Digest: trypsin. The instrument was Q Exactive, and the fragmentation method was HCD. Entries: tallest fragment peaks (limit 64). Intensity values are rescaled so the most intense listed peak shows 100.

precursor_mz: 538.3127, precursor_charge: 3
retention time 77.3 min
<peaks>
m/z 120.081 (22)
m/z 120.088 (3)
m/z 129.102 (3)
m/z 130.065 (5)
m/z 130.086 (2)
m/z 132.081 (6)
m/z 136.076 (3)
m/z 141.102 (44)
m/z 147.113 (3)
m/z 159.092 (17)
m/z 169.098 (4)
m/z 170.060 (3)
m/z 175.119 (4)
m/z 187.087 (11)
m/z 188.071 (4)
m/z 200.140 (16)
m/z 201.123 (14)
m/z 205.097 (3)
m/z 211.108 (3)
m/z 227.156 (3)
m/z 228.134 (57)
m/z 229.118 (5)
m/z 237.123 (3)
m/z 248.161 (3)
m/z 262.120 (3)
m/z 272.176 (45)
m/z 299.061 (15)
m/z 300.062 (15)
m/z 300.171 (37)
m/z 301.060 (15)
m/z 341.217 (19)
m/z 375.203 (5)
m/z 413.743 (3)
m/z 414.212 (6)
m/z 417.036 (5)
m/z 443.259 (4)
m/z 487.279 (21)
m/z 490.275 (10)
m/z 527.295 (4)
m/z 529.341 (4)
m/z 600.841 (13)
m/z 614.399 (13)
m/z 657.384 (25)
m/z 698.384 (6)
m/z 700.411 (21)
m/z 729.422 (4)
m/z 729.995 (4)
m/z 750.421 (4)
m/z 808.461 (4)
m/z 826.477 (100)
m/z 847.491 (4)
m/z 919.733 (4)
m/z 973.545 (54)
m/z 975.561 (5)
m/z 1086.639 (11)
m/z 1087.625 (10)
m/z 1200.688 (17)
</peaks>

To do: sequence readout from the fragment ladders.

Precursor record: m/z 538.3127 | charge 3+ | neutral mass 1611.916 Da.

The y-ion series, read from the C-terminus, with a start of 19.018 (water plus a proton):
y1 147.113: +128.095 = K
y2 248.161: +101.048 = T
y ion 614.399: +366.238 = an unresolved gap
y ion 729.422: +115.023 = D
y ion 826.477: +97.055 = P
y ion 973.545: +147.068 = F
y ion 1086.639: +113.094 = L/I
y ion 1200.688: +114.049 = N
MH+ minus the last y ion: 412.24 = an unresolved gap

b ions read from the N-terminal end; the starting point is a proton (1.007):
b2 300.171: +299.164 = a gap (could be L/I + W, in either order)
b4 527.295: +227.124 = a gap (could be A + R, or L/I + N, or Q + V, in either order)

From b 300.171, y 1200.688 and the neutral mass: 113.07 = L/I

From these steps alone: <gap 299.164>LNLFPD<gap 366.238>TK. Read L as L or I.

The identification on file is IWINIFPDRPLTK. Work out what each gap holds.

299.164 Da is IW, whose residues add up to 299.163.
366.238 Da is RPL, whose residues add up to 366.238.
Whole peptide: calculated 1611.914 Da, measured 1611.916.

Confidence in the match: 99%
Explained peaks: 826.477 = y7; 228.134 = int IN; 973.545 = y8; 272.176 = a2; 300.171 = b2; 657.384 = y11(2+); 120.081 = Imm-F; 487.279 = y8(2+); 341.217 = int INI; 1200.688 = y10; 159.092 = Imm-W; 200.140 = int IN-28; 600.841 = y10(2+); 614.399 = y5; 1086.639 = y9; 414.212 = int WIN; 375.203 = int NIF; 527.295 = b4; 808.461 = y7-18; 729.422 = y6; 750.421 = y12(2+); 413.743 = y7(2+); 147.113 = y1; 129.102 = y1-18; 248.161 = y2; 130.086 = y1-17